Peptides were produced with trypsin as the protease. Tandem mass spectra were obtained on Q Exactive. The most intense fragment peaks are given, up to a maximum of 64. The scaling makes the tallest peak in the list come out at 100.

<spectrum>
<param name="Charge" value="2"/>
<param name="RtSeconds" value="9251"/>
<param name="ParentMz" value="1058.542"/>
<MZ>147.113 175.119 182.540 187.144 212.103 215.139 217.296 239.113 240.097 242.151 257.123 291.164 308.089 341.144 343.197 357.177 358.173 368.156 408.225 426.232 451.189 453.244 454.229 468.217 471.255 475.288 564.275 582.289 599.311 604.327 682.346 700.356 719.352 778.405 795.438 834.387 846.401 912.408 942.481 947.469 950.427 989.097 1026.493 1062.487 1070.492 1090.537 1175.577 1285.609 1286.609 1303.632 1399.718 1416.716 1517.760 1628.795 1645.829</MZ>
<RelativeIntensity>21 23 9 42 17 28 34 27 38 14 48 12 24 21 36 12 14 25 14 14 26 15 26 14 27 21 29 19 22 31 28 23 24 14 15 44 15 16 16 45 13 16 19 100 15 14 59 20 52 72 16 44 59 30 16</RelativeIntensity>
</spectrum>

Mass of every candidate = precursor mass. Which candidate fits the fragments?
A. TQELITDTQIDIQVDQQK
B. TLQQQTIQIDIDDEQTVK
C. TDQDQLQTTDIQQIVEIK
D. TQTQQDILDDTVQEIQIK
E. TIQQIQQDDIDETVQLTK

B, sequence TLQQQTIQIDIDDEQTVK.

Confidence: very strong
Peak assignments: 1062.49: y9+, 1303.63: y11+, 1175.58: y10+, 1517.76: y13+, 1286.61: y11-NH3+, 257.12: internal QQ, 947.47: y8+, 1416.72: y12+, 834.39: y7+, 187.14: a2+, 343.20: b3+, 604.33: y5+, 1628.80: y14-NH3+, 682.35: b6-H2O+, 215.14: b2+, 471.26: b4+, 454.23: b4-NH3+, 719.35: y6+, 700.36: b6+, 599.31: b5+, 475.29: y4+, 147.11: y1+, 1285.61: y11-H2O+, 582.29: b5-NH3+, 942.48: y16-H2O++, 1399.72: y12-NH3+, 1645.83: y14+, 453.24: b4-H2O+, 795.44: b7-H2O+, 242.15: internal LQ, 358.17: internal QQT, 357.18: internal QID